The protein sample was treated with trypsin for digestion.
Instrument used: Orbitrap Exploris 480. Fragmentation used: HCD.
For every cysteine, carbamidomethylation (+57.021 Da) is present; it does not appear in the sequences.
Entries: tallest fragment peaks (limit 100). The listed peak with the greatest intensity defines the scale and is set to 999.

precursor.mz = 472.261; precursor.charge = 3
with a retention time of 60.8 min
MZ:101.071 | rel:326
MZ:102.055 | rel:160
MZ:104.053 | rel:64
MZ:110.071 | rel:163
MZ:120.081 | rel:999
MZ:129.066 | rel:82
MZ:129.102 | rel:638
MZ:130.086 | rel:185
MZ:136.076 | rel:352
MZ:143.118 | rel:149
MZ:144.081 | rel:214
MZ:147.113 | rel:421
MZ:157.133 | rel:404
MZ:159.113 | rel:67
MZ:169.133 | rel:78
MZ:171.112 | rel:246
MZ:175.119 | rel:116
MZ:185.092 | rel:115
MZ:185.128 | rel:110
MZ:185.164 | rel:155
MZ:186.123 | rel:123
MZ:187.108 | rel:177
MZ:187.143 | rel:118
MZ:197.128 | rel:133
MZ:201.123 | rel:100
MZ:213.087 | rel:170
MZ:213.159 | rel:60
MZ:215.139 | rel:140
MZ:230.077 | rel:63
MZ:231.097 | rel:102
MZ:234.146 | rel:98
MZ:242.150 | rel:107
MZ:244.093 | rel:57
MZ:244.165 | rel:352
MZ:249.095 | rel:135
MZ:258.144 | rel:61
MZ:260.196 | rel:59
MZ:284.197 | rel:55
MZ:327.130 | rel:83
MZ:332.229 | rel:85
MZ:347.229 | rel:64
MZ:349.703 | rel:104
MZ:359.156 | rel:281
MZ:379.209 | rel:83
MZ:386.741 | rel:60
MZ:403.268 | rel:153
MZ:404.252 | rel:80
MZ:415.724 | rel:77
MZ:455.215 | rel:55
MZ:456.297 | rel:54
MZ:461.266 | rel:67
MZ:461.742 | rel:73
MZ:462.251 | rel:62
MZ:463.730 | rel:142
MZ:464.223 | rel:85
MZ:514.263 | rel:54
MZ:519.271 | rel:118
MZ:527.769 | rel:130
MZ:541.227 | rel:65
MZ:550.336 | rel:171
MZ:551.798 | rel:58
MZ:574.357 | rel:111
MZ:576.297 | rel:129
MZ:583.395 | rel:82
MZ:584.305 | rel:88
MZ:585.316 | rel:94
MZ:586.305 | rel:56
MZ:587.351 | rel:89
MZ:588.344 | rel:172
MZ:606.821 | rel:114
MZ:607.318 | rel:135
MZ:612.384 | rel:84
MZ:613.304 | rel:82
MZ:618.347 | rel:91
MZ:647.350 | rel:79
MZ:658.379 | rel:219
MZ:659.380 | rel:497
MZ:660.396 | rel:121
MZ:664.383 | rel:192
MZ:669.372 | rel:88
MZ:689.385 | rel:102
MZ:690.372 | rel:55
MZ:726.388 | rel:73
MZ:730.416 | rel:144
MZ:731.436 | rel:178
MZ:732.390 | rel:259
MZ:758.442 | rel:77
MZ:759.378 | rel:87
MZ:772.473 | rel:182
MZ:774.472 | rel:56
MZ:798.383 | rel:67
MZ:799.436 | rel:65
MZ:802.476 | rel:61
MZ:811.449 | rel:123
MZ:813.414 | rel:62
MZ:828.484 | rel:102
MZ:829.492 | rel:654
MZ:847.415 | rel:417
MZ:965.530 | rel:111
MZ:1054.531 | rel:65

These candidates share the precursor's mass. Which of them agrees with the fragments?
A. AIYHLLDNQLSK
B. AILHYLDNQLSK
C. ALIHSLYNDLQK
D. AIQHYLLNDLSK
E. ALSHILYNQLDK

Candidate D: AIQHYLLNDLSK. Ion types: b and y; matched: 4 for A, 4 for B, 3 for C, 12 for D and 2 for E.

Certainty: 99%
Fragment matches: 147.113 is y1, 234.146 is y2, 347.229 is y3, 462.251 is y4, 576.297 is y5, 689.385 is y6, 802.476 is y7, 965.530 is y8, 551.798 is y9 2+, 185.128 is b2, 613.304 is b5, 726.388 is b6, 129.102 is y1-H2O, 130.086 is y1-NH3, 606.821 is y10-H2O 2+, 607.318 is y10-NH3 2+, 157.133 is a2, 585.316 is a5, 101.071 is imm(Q), 110.071 is imm(H), 136.076 is imm(Y)
Probably mixed in: M[Oxidation]TIDQFNFAGKK (3+), giving 332.229 is y3, 403.268 is y4, 550.336 is y5, 811.449 is y7, 1054.531 is y9